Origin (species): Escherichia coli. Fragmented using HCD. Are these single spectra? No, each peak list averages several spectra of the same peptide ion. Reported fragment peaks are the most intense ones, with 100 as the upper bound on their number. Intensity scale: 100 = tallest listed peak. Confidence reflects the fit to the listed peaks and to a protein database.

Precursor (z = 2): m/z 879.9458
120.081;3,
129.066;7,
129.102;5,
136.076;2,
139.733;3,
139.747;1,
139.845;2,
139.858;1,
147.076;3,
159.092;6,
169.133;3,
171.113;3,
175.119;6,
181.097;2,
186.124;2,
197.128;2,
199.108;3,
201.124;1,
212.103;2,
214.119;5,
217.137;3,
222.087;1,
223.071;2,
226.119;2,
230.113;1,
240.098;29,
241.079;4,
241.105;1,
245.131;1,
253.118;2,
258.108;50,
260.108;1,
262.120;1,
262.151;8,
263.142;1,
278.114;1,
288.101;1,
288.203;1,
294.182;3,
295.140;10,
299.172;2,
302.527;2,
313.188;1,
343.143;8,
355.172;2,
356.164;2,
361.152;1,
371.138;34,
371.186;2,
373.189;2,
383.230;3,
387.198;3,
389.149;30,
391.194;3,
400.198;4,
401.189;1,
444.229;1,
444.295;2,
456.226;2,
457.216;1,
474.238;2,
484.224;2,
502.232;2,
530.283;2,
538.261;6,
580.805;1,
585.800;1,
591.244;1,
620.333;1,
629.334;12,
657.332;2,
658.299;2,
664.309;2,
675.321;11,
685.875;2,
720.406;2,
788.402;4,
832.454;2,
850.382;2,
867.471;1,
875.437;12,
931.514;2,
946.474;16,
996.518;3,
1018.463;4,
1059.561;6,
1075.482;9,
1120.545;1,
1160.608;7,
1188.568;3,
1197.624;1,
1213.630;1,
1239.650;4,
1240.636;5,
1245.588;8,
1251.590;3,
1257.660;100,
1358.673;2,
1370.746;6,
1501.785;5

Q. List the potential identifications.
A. EQMLPTLASIHFESR
Conf.: 99%
Runners-up: none found

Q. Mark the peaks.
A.
- imm. F, 120.081
- int PT-CO, 171.113
- y1, 175.119
- int PT-H2O, 181.097
- int PT, 199.108
- int SI, 201.124
- int ML-CO, 217.137
- a2, 230.113
- b2-H2O, 240.098
- b2-NH3, 241.079
- b2-H2O 13C, 241.105
- int ML, 245.131
- b2, 258.108
- int QM, 260.108
- y2, 262.151
- a3, 361.152
- b3-H2O, 371.138
- y3-H2O, 373.189
- int PTLA, 383.230
- b3, 389.149
- y3, 391.194
- a4, 474.238
- b4-H2O, 484.224
- b4, 502.232
- y9^2, 530.283
- y4, 538.261
- y10^2, 580.805
- y11-H2O^2, 620.333
- y11^2, 629.334
- y5-NH3, 658.299
- y5, 675.321
- y12^2, 685.875
- y6, 788.402
- y7, 875.437
- y8, 946.474
- y9, 1059.561
- y10, 1160.608
- y11-H2O, 1239.650
- y11-NH3, 1240.636
- y11, 1257.660
- y12, 1370.746
- y13, 1501.785

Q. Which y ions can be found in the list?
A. y1, y2, y3, y4, y5, y6, y7, y8, y9, y10, y11, y12 and y13.

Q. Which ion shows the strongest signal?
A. At m/z 1257.660: y11, corresponding to the last 11 residues (PTLASIHFESR), charge 1+.